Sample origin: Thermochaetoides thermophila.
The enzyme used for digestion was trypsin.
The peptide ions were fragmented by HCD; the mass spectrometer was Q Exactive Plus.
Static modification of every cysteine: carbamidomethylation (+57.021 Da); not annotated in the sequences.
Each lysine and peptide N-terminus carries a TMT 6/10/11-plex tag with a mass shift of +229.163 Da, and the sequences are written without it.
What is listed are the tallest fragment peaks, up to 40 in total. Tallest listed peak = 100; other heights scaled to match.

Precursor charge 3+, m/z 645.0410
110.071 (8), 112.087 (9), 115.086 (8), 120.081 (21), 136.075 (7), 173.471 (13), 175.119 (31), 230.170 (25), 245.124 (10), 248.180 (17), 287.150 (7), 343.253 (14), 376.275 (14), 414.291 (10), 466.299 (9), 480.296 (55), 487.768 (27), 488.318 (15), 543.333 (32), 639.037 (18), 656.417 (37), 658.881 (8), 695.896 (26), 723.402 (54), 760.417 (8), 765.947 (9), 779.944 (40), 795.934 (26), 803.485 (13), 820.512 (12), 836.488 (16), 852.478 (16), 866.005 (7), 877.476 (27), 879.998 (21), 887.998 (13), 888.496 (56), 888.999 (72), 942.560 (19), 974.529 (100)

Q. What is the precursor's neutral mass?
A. Using (m/z − 1.00728) × 3, the mass is 1932.101 Da.

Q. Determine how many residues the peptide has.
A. Residue count: 14.

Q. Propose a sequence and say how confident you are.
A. LAELFRPPYELISR [very high]

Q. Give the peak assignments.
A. 175.119 is y1; 488.318 is y4; 877.476 is y7; 974.529 is y8; 487.768 is y8++; 695.896 is y11++; 760.417 is y12++; 795.934 is y13++; 343.253 is b1; 414.291 is b2; 543.333 is b3; 656.417 is b4; 803.485 is b5; 480.296 is b6++; 658.881 is b9++; 723.402 is b10++; 779.944 is b11++; 836.488 is b12++; 879.998 is b13++; 245.124 is y2-NH3; 942.560 is b6-NH3; 639.037 is precursor-H2O+++; 112.087 is imm. R-NH3; 120.081 is imm. F; 136.075 is imm. Y; 230.170 is tag ion

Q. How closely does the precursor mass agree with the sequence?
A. By calculation the m/z is 645.0418, which means an error of -1.2 ppm.

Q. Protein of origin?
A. UBX domain-containing protein (CTHT_0055830, G0SC40, Chaetomium thermophilum), residues 191 to 204.

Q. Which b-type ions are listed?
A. b1, b2, b3, b4, b5, b6, b9, b10, b11, b12 and b13.